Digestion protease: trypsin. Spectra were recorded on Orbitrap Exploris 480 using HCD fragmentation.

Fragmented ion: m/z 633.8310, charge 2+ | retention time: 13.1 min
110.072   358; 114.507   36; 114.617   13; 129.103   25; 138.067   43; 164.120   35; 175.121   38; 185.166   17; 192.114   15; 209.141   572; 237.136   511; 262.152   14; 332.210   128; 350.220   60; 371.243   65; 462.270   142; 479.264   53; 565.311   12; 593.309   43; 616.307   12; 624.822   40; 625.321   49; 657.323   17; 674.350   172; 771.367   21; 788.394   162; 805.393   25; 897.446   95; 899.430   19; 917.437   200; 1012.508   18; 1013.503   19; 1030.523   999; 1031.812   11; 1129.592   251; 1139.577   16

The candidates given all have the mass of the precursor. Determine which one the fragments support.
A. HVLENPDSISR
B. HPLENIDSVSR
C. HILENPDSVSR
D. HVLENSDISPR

Best fit: A

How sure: 99%
Fragment annotation:
m/z 175.121: y1 +R
m/z 262.152: y2 +S
m/z 462.270: y4 +SI
m/z 674.350: y6 +PD
m/z 788.394: y7 +N
m/z 917.437: y8 +E
m/z 1030.523: y9 +L
m/z 1129.592: y10 +V
m/z 237.136: b2 +HV
m/z 350.220: b3 +L
m/z 479.264: b4 +E
m/z 593.309: b5 +N
m/z 805.393: b7 +PD
m/z 657.323: y6-NH3
m/z 771.367: y7-NH3
m/z 899.430: y8-H2O
m/z 1012.508: y9-H2O
m/z 1013.503: y9-NH3
m/z 332.210: b3-H2O
m/z 209.141: a2
m/z 565.311: a5
m/z 624.822: precursor-H2O 2+
m/z 625.321: precursor-NH3 2+
m/z 110.072: imm(H)